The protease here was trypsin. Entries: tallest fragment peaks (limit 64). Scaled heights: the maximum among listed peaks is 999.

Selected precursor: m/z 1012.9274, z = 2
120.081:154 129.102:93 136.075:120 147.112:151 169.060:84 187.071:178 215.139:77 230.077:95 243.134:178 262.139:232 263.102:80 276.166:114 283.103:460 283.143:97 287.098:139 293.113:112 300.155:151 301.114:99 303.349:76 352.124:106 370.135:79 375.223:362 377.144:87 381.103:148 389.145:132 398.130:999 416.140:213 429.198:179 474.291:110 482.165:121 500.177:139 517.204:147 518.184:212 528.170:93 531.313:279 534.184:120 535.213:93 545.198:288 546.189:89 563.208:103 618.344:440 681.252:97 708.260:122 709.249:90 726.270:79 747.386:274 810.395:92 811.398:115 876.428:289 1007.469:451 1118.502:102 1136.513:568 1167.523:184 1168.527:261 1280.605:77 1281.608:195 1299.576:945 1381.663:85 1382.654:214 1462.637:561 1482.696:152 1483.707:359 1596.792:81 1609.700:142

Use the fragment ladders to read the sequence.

Charge 2+ and m/z 1012.9274 put the neutral mass of the precursor at 2023.840 Da.

From a start of water plus a proton (19.018), the y ions read from the C-terminal end:
y1 147.112: +128.094 = K
y2 262.139: +115.027 = D
y3 375.223: +113.084 = L/I
y4 474.291: +99.068 = V
y5 531.313: +57.022 = G
y6 618.344: +87.031 = S
y7 747.386: +129.042 = E
y8 876.428: +129.042 = E
y9 1007.469: +131.041 = M
y10 1136.513: +129.044 = E
y11 1299.576: +163.063 = Y
y12 1462.637: +163.061 = Y
y13 1609.700: +147.063 = F
Last y ion to whole peptide (MH+): 415.15 = an unread stretch

b series | from N-terminus | start H+ (1.007):
b(n) 187.071: +186.064 = a gap that fits W, or A + D, or E + G (order open)
b(n) 301.114: +114.043 = N
b(n) 416.140: +115.026 = D
b(n) 563.208: +147.068 = F
b(n) 726.270: +163.062 = Y

The steps fix [gap 186.064]NDFYYEMEESGVLDK, where a mass stands for residues that they leave open. Read L as L or I.

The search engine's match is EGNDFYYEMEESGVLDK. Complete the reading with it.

186.064 Da is EG, whose residues add up to 186.064.
Whole peptide: calculated 2023.836 Da, measured 2023.840.

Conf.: 0.99
Annotation: y1 (147.112), y2 (262.139), y3 (375.223), y4 (474.291), y5 (531.313), y6 (618.344), y7 (747.386), y8 (876.428), y9 (1007.469), y10 (1136.513), y11 (1299.576), y12 (1462.637), y13 (1609.700), b2 (187.071), b3 (301.114), b4 (416.140), b5 (563.208), b6 (726.270), y1-18 (129.102), y10-18 (1118.502), b2-18 (169.060), b3-18 (283.103), b4-18 (398.130), b5-18 (545.198), b6-18 (708.260), b6-17 (709.249), a5 (535.213), ND internal (230.077), DF internal (263.102), GND internal (287.098), YE internal (293.113), NDF internal (377.144), F immonium (120.081), Y immonium (136.075)